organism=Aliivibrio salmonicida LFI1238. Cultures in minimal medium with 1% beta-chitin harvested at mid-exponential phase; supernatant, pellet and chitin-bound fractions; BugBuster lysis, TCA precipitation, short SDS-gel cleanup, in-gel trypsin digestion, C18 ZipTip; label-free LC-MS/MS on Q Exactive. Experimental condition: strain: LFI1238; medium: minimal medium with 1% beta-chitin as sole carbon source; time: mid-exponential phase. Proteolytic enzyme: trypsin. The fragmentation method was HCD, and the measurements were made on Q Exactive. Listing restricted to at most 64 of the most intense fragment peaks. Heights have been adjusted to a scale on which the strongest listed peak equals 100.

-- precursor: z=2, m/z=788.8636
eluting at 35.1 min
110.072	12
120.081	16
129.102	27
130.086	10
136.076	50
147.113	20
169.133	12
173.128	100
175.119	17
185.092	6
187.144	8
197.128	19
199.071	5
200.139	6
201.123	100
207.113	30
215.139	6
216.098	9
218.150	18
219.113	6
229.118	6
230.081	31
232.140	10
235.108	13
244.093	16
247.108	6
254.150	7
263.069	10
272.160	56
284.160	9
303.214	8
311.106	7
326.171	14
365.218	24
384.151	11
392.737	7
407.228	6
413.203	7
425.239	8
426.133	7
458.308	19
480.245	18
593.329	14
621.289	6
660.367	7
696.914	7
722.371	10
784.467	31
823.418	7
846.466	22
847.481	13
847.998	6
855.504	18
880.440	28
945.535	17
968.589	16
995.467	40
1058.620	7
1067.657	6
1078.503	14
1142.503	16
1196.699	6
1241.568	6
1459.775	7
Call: SLAYM[Oxidation]DGTELDFAK, probability 99%
Modified residues: oxidation on M5; Molecular formula: C69H105N15O25S; Theoretical neutral mass: 1575.7127 Da; Explained intensity: 62%; Bonds covered: 12 of 13; Source protein: Iron-binding protein IscA (iscA, B6EGX7); Position in protein: 68-81; Taxon: Aliivibrio salmonicida
Marked peaks: 120.08 immonium F | 129.10 y1-H2O | 130.09 y1-NH3 | 136.08 immonium Y | 147.11 y1 | 173.13 a2 | 200.14 y2-H2O | 201.12 b2 | 207.11 int. AY-CO | 218.15 y2 | 219.11 int. FA | 229.12 int. LD | 235.11 int. AY | 254.15 b3-H2O | 263.07 int. M[Oxidation]D | 272.16 b3 | 311.11 int. YM[Oxidation] | 365.22 y3 | 426.13 int. YM[Oxidation]D | 480.25 y4 | 593.33 y5 | 722.37 y6 | 823.42 y7 | 880.44 y8 | 995.47 y9 | 1078.50 y10-CH4SO | 1142.50 y10 | 1241.57 y11-CH4SO